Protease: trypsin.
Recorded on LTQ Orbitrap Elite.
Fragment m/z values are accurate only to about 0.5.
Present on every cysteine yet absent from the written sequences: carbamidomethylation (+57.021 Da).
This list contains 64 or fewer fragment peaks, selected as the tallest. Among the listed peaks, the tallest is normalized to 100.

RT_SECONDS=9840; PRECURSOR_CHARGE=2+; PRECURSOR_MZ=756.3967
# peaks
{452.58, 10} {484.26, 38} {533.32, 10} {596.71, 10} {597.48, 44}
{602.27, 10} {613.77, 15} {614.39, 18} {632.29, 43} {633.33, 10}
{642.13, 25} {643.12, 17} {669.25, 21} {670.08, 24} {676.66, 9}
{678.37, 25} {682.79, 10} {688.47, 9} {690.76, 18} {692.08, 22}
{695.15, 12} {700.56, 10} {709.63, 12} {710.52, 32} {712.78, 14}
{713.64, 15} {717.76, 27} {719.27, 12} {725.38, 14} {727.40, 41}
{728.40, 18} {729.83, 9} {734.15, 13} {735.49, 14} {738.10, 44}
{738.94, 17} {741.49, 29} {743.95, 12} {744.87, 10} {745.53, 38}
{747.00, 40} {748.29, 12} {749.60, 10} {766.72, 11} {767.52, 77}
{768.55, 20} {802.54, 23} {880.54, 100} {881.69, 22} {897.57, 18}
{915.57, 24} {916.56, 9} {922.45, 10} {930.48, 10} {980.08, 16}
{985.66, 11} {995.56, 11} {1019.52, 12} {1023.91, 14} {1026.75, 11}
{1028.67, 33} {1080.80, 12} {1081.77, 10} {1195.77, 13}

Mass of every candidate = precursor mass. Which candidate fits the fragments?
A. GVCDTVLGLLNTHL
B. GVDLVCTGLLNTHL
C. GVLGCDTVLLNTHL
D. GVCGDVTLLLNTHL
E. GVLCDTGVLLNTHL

Answer: A (GVCDTVLGLLNTHL).

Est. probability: 99%
Annotation:
- y4, 484.26
- b5, 533.32
- y5, 597.48
- b6-18, 614.39
- b6, 632.29
- b6 isotope, 633.33
- y6, 710.52
- b7-18, 727.40
- b7-18 isotope, 728.40
- b7, 745.53
- prec-18(2+), 747.00
- y7, 767.52
- y7 isotope, 768.55
- b8, 802.54
- y8, 880.54
- y8 isotope, 881.69
- b9-18, 897.57
- b9, 915.57
- b9 isotope, 916.56
- b10, 1028.67
- y10, 1080.80
- y10 isotope, 1081.77
- y11, 1195.77